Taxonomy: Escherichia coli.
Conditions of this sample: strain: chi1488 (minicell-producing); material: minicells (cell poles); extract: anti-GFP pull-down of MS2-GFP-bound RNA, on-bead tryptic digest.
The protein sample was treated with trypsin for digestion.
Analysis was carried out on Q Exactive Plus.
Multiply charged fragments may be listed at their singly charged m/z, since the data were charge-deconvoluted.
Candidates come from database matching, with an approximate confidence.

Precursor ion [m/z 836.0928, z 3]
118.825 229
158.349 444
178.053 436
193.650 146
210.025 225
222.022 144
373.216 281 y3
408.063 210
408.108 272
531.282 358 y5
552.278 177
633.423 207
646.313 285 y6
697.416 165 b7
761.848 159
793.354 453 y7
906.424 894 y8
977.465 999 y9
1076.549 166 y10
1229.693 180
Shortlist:
1. GKIIGIDLGTTNSC[Carbamidomethyl]VAIM[Oxidation]DGTTPR 0.90
Formula: C104H180N30O37S2
Precursor error: -0.1 ppm
Share of listed intensity explained: 56%
Organism: Escherichia coli